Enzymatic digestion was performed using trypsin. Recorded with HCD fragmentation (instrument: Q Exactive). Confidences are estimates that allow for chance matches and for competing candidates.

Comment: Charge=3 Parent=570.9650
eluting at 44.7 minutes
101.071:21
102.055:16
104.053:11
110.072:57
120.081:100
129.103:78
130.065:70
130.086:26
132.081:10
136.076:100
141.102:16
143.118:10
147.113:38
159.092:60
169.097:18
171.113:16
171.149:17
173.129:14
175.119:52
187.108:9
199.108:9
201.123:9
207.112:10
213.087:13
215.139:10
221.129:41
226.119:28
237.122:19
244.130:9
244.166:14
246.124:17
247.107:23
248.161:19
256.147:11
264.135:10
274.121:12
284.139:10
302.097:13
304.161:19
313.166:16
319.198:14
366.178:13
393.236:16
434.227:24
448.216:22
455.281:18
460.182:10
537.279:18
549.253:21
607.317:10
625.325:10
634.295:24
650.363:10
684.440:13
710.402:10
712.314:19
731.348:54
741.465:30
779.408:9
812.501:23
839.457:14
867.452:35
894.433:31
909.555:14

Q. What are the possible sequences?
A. RVHMTLELPWSADR (confidence 0.99)

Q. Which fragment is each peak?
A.
102.055 → immonium E
104.053 → immonium M
110.072 → immonium H
120.081 → b2-NH3^2
159.092 → immonium W
175.119 → y1
304.161 → b5-H2O^2
313.166 → b5^2
366.178 → y6^2
393.236 → b3
434.227 → b7^2
448.216 → y4
460.182 → int(WSAD)
607.317 → b5-H2O
625.325 → b5
634.295 → y5
731.348 → y6
839.457 → a7
867.452 → b7

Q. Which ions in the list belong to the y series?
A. y1, y4, y5 and y6.

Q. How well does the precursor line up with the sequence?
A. Calc. m/z 570.9630, error +3.5 ppm.